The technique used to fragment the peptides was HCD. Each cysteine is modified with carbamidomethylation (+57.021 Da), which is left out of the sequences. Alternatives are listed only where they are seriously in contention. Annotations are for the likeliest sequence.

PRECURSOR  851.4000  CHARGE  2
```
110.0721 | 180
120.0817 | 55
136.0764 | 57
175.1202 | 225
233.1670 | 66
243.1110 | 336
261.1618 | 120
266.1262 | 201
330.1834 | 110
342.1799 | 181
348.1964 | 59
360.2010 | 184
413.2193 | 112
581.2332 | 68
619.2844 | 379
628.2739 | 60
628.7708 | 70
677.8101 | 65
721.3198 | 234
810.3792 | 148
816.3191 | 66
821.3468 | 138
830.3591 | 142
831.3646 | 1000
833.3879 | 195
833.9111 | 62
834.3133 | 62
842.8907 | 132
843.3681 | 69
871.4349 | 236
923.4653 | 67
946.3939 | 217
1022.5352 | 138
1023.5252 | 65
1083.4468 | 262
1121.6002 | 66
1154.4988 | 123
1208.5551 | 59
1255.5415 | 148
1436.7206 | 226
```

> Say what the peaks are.
y1 175.1202, y3 360.2010, y6 619.2844, y8 831.3646, y9 946.3939, y10 1083.4468, y11 1154.4988, y12 1255.5415, y12^2 628.2739, y13^2 677.8101, y14^2 721.3198, b2 261.1618, b3 348.1964, b8 871.4349, b3-H2O 330.1834, a2 233.1670, precursor-NH3^2 842.8907, H immonium 110.0721, F immonium 120.0817, y12^2 M+1 628.7708

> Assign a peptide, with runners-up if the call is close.
- IFSVTAHDPDSGDNAR (99%)

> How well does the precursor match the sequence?
The calculated value is m/z 851.3950, and the resulting error is +5.9 ppm.

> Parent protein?
Protocadherin gamma-A5 (PCDHGA5, Q9Y5G8), residues 471 to 486.

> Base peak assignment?
The peak at m/z 831.3646 comes from y8, that is, the last 8 residues (PDSGDNAR), charge 1+.